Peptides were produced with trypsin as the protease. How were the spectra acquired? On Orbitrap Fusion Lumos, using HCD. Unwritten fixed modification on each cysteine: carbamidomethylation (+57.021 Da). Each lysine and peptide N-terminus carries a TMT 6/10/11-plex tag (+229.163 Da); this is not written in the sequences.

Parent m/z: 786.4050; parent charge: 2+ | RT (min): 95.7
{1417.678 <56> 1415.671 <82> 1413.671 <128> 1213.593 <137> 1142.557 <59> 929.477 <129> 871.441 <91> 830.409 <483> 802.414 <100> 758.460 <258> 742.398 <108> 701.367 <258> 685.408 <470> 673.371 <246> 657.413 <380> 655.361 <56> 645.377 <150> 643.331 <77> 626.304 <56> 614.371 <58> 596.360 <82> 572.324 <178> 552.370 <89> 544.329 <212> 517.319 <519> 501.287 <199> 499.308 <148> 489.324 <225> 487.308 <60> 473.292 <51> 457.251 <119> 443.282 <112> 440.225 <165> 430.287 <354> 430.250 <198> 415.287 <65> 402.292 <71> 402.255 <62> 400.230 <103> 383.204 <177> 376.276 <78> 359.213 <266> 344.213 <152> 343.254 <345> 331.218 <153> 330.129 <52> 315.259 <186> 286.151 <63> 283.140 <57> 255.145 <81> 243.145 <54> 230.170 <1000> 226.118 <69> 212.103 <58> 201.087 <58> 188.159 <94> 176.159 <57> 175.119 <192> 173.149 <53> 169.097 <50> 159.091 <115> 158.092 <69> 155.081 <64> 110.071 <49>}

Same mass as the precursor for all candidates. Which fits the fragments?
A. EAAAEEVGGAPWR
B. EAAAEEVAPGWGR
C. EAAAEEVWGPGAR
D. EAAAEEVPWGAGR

Final answer: C, EAAAEEVWGPGAR. Matched fragment ions of the b and y series: 13 for A, 13 for B, 15 for C and 13 for D.

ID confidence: high, 99%
Peak identities: 230.170 -> whole tag; 830.409 -> b6; 359.213 -> b1; 701.367 -> b5; 673.371 -> a5; 544.329 -> a4; 501.287 -> b3; 430.250 -> b2; 175.119 -> y1; 572.324 -> b4; 383.204 -> y4-NH3; 440.225 -> y5-NH3; 331.218 -> a1; 1213.593 -> y12; 929.477 -> b7; 457.251 -> y5; 159.091 -> immonium W; 742.398 -> y7; 400.230 -> y4; 802.414 -> a6; 871.441 -> y8; 643.331 -> y6; 226.118 -> int(PGA); 158.092 -> y1-NH3; 286.151 -> y3-NH3; 402.255 -> a2; 1142.557 -> y11; 212.103 -> int(GPG); 283.140 -> int(GPGA); 626.304 -> y6-NH3; 330.129 -> int(AEE); 473.292 -> a3